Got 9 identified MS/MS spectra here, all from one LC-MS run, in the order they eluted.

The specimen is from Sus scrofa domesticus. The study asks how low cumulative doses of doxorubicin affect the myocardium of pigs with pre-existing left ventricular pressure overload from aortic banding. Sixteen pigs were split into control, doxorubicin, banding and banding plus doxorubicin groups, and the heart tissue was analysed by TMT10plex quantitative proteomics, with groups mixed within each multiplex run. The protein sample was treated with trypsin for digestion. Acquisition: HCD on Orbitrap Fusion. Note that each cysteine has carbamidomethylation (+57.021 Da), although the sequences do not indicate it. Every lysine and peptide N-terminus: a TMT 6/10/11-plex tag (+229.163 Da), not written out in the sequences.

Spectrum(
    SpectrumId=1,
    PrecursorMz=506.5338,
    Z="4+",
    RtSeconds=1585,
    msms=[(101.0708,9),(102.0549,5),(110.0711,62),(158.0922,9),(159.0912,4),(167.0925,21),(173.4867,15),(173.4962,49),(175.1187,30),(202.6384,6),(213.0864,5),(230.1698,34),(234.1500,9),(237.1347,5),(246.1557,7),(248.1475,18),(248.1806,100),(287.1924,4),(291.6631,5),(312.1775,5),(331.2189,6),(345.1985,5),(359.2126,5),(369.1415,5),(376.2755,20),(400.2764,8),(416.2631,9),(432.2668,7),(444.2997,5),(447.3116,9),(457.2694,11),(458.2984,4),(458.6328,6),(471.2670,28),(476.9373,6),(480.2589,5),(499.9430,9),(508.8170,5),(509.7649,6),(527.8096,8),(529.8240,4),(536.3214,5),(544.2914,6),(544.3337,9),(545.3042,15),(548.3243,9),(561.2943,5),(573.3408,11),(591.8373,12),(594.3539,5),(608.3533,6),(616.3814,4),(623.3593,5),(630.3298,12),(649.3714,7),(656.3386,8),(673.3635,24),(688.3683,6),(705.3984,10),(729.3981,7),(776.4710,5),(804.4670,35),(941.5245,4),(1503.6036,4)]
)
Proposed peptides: {"TTTTAVHIQPAQEQIR": "confident"}
PTMs: only the fixed ones
Calculated monoisotopic mass: 2022.1061 Da
Ions assigned:
immonium Q: 101.0708
immonium E: 102.0549
immonium H: 110.0711
y1-NH3: 158.0922
y1: 175.1187
cleaved tag: 230.1698
b1: 331.2189
y3: 416.2631
b2: 432.2668
b7++: 471.2670
b8++: 527.8096
y4: 545.3042
b9++: 591.8373
y5-NH3: 656.3386
y5: 673.3635
b5: 705.3984
a6: 776.4710
b6: 804.4670
b7: 941.5245

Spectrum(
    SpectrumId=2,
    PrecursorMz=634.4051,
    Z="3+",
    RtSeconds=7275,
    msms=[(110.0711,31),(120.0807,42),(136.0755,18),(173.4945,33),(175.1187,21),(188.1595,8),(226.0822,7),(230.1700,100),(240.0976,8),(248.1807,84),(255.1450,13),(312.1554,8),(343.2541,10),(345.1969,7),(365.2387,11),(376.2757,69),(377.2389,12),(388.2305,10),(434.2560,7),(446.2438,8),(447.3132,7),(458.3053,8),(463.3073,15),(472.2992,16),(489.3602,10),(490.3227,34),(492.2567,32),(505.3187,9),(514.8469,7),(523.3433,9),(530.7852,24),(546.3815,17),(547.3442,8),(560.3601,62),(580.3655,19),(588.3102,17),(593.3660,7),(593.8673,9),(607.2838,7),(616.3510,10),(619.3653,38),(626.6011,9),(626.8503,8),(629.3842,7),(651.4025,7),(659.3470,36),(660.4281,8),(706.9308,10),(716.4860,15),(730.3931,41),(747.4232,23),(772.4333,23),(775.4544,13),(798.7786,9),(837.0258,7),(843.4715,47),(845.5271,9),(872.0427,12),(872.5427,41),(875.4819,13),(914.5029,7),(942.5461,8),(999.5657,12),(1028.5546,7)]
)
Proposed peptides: {"LENKIEGIGLK": "fairly confident"}
PTMs: only the fixed ones
Calculated monoisotopic mass: 1900.1966 Da
Ions assigned:
cleaved tag: 230.1700
b1: 343.2541
y1: 376.2757
b2: 472.2992
y2: 489.3602
y3: 546.3815
b6++: 593.3660
b6++ isotope: 593.8673
b9++: 706.9308
y5: 716.4860
y6: 845.5271
Probable co-eluting peptide: FLEQQNAALAAEVNR (3+, m/z 635.01): y1 175.1187, y3 388.2305, b2 490.3227, y5 588.3102, b3 619.3653, y6 659.3470, b4 747.4232, y7 772.4333, y8 843.4715, b5 875.4819, y9 914.5029, y10 1028.5546

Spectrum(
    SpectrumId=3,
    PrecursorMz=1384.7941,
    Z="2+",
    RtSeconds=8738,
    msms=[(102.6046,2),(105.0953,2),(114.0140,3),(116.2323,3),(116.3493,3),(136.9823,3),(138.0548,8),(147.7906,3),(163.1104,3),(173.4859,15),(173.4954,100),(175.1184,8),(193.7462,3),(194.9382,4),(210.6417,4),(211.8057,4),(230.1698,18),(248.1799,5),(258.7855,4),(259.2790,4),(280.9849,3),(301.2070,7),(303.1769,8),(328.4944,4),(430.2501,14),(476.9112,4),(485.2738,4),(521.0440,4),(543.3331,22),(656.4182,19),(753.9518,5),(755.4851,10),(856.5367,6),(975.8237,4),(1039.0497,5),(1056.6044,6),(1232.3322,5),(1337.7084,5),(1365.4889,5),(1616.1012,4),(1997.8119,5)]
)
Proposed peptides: {"AELLVTEAPSKPITVTVEEQR": "fairly confident"}
PTMs: only the fixed ones
Calculated monoisotopic mass: 2767.5737 Da
Ions assigned:
y1: 175.1184
cleaved tag: 230.1698
b1: 301.2070
y2: 303.1769
b2: 430.2501
b3: 543.3331
b4: 656.4182
b5: 755.4851
b6: 856.5367
b8: 1056.6044

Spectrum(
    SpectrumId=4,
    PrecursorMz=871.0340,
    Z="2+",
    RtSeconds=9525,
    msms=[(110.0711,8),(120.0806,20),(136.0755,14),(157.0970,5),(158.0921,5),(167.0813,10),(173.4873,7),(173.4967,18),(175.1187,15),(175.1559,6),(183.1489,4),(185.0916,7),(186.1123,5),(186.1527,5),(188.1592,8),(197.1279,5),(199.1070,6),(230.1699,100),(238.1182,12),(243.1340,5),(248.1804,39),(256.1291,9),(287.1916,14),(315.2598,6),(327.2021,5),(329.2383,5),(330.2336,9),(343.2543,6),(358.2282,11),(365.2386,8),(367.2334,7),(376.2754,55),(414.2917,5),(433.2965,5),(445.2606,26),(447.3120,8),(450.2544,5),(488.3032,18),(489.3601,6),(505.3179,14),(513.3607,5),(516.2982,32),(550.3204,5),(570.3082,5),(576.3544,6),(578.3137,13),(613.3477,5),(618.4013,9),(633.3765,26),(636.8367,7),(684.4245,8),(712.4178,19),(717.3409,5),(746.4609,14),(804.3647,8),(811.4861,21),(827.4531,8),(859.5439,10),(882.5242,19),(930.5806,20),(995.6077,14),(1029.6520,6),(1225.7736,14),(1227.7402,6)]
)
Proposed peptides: {"GASAPVVALLGAEK": "confident"}
PTMs: only the fixed ones
Calculated monoisotopic mass: 1740.0551 Da
Ions assigned:
int(PV): 197.1279
cleaved tag: 230.1699
int(SAP-H2O): 238.1182
int(SAP): 256.1291
b1: 287.1916
a2: 330.2336
b2: 358.2282
int(APVV): 367.2334
y1: 376.2754
b3: 445.2606
a4: 488.3032
y2: 505.3179
b4: 516.2982
y3: 576.3544
b5: 613.3477
y4: 633.3765
a6: 684.4245
b6: 712.4178
y5: 746.4609
b7: 811.4861
y6: 859.5439
b8: 882.5242
y7: 930.5806
b9: 995.6077
y8: 1029.6520
y10: 1225.7736

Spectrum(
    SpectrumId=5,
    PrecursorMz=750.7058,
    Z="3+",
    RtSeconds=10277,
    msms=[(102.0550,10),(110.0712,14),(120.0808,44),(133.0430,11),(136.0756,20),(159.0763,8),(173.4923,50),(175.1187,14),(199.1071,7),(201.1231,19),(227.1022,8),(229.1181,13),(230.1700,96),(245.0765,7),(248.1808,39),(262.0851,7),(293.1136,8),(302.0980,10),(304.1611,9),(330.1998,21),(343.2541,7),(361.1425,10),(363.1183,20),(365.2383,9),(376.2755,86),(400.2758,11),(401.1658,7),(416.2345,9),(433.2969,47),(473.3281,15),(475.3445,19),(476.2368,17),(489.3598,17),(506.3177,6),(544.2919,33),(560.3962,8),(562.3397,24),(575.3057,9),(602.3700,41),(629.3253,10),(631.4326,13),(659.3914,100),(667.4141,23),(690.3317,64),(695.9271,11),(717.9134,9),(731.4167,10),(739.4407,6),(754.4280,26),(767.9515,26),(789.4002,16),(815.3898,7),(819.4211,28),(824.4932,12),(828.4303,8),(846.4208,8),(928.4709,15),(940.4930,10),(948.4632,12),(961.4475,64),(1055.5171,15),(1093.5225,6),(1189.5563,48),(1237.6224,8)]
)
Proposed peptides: {"MDVDVGDIDIECPEGK": "confident"}
PTMs: only the fixed ones
Calculated monoisotopic mass: 2249.0961 Da
Ions assigned:
immonium E: 102.0550
immonium C(cam): 133.0430
cleaved tag: 230.1700
y4++: 330.1998
y1: 376.2755
int(GDID): 401.1658
y2: 433.2969
b2: 476.2368
y3: 562.3397
b3: 575.3057
y4: 659.3914
b4: 690.3317
b5: 789.4002
y5: 819.4211
b6: 846.4208
y6: 948.4632
b7: 961.4475
b9: 1189.5563

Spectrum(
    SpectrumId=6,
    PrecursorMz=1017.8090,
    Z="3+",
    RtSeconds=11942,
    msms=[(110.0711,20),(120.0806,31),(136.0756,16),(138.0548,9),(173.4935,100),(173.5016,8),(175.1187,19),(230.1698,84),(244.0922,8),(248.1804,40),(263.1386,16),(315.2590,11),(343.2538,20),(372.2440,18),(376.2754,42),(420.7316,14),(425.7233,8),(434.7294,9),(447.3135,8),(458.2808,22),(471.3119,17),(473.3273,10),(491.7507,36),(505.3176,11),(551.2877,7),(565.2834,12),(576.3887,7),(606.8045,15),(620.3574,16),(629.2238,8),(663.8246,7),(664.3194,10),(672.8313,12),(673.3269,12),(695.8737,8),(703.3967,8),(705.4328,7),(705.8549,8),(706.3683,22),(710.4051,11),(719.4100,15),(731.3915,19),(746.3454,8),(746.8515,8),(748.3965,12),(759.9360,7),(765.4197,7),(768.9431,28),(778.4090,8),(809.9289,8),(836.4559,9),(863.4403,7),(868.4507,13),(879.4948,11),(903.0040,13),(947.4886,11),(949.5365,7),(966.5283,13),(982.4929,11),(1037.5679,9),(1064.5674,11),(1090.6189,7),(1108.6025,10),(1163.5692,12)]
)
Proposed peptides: {"LDWSHNFTNM(ox)LGYTDAQFTELM(ox)R": "fairly confident"}
PTMs: oxidation on M10 and oxidation on M22
Calculated monoisotopic mass: 3050.4105 Da
Ions assigned:
immonium H: 110.0711
immonium F: 120.0806
immonium Y: 136.0756
y1: 175.1187
cleaved tag: 230.1698
a1: 315.2590
b1: 343.2538
b5-H2O++: 425.7233
b5++: 434.7294
b2: 458.2808
b6++: 491.7507
b7++: 565.2834
b8-H2O++: 606.8045
b9-H2O++: 663.8246
b9-NH3++: 664.3194
b9++: 672.8313
b9++ isotope: 673.3269
a4: 703.3967
b4: 731.3915
b10++: 746.3454
b10++ isotope: 746.8515
y6-CH4SO: 748.3965
b5: 868.4507
y8-CH4SO: 947.4886
b6: 982.4929
y10-CH4SO: 1163.5692

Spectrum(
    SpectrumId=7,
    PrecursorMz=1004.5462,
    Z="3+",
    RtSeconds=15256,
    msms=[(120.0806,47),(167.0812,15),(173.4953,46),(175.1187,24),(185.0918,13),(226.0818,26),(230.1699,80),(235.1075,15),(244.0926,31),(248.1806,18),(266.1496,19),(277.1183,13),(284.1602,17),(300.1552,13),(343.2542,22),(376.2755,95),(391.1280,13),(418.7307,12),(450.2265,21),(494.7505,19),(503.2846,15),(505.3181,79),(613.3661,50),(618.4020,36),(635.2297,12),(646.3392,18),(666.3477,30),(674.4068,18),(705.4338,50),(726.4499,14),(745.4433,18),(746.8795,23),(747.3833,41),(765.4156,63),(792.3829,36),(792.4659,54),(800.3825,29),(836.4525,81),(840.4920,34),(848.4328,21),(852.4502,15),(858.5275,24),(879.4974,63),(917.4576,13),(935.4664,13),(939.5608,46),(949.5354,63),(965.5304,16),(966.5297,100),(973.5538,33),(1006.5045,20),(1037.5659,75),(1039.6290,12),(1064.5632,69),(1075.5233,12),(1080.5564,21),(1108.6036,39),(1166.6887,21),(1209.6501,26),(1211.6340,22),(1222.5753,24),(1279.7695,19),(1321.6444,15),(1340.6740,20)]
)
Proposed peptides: {"ETWTTSASEVQPSVLQVVNLPIVER": "confident"}
PTMs: only the fixed ones
Calculated monoisotopic mass: 3010.6178 Da
Ions assigned:
y1: 175.1187
cleaved tag: 230.1699
y5: 613.3661
b3: 646.3392
y6: 726.4499
b4: 747.3833
y7: 840.4920
b5: 848.4328
b6-H2O: 917.4576
b6: 935.4664
y8: 939.5608
b7: 1006.5045
b8-H2O: 1075.5233
y10: 1166.6887
b9: 1222.5753
y11: 1279.7695
b10: 1321.6444

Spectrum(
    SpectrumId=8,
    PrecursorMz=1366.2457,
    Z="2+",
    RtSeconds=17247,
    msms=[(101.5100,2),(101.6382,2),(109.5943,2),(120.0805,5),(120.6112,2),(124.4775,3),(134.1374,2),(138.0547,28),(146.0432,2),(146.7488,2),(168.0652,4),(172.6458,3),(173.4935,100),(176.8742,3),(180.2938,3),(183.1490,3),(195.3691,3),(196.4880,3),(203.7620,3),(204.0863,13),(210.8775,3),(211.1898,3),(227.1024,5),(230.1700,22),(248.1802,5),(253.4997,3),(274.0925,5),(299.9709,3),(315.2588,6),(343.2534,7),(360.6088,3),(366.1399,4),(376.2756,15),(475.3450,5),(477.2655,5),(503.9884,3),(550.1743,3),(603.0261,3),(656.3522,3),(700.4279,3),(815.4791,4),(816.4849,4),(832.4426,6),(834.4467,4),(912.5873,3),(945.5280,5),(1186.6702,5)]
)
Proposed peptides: {"LLCESLLQPGCQLESLWVK": "fairly confident"}
PTMs: only the fixed ones
Calculated monoisotopic mass: 2730.4854 Da
Ions assigned:
cleaved tag: 230.1700
a1: 315.2588
b1: 343.2534
y1: 376.2756
y2: 475.3450
b5: 832.4426
b6: 945.5280
b8: 1186.6702

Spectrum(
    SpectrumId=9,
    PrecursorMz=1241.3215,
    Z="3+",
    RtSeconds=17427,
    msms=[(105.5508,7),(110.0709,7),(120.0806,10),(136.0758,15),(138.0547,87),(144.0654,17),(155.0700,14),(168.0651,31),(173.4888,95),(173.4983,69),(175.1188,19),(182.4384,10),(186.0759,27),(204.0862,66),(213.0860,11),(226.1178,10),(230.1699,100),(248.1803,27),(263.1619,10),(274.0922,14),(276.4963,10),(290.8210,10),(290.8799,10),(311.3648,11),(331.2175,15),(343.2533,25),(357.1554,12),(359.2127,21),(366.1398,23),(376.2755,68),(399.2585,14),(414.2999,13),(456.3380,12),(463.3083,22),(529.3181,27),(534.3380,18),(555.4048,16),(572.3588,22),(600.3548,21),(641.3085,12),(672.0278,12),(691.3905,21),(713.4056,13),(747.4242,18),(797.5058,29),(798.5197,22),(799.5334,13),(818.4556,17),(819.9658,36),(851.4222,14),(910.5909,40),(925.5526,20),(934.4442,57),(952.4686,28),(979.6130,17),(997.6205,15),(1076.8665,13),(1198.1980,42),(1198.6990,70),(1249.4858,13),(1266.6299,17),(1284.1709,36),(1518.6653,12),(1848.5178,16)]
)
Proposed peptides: {"ILVNQLSVDDVNVLTCATGTLSNLTCNNSK": "fairly confident"}
PTMs: only the fixed ones
Calculated monoisotopic mass: 3720.9432 Da
Ions assigned:
cleaved tag: 230.1699
b1: 343.2533
y1: 376.2755
b2: 456.3380
y2: 463.3083
b3: 555.4048
y4: 691.3905
b5: 797.5058
y5: 851.4222
b6: 910.5909
y6: 952.4686
b7-H2O: 979.6130
b7: 997.6205
y9: 1266.6299